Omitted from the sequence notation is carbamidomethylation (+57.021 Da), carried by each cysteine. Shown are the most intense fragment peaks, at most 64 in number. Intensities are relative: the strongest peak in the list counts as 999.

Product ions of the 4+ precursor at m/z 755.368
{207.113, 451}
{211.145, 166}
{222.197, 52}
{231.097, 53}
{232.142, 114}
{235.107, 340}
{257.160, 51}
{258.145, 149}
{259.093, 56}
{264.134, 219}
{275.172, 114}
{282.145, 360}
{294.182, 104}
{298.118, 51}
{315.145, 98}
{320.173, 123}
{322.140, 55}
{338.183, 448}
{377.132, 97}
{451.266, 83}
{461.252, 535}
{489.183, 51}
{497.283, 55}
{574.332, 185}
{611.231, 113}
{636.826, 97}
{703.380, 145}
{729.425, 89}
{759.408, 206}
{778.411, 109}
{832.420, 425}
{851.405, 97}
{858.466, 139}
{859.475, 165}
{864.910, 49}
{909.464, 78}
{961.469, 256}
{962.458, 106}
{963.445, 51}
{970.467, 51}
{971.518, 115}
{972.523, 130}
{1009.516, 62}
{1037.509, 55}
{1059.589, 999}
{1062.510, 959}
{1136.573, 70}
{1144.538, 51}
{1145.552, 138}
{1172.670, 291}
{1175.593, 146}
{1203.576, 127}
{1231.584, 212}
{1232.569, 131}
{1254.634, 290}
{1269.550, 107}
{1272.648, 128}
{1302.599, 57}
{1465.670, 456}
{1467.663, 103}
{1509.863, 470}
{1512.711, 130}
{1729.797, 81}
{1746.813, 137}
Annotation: a(2) (207.113), PL internal (211.145), TE internal (231.097), b(2) (235.107), y(2)-H2O (257.160), y(2)-NH3 (258.145), EE internal (259.093), PPS-H2O internal (264.134), y(2) (275.172), PPS internal (282.145), PVP internal (294.182), WQ internal (315.145), b(3) (322.140), SSSD internal (377.132), y(3) (461.252), TEEE internal (489.183), y(4) (574.332), b(6) (611.231), y(10)++ (636.826), y(5) (703.380), y(6) (832.420), b(17)-H2O++ (864.910), y(7) (961.469), b(19)-NH3++ (970.467), y(8) (1062.510), y(9) (1175.593), y(10)-H2O (1254.634), b(12) (1269.550), y(10) (1272.648), b(14) (1465.670), b(17)-NH3 (1729.797), b(17) (1746.813)
Shortlist: {"YASSSDVQMSGRPVPPSPLTEEEIWQK": "99%"}
Modifications: none
Chemical formula: C132H204N34O45S
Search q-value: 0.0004
Observed mass: 3017.443 Da

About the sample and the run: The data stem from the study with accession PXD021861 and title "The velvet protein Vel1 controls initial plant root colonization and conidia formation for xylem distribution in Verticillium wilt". organism=Verticillium dahliae JR2. Sample details: strain: JR2; material: mycelium; medium: potato dextrose medium; time: 72 h growth; extract: GFP-Trap affinity pull-down. Proteins were cut into peptides with trypsin. Instrument | Q Exactive HF. Fragments with a clear isotope pattern were recalculated as singly charged ions.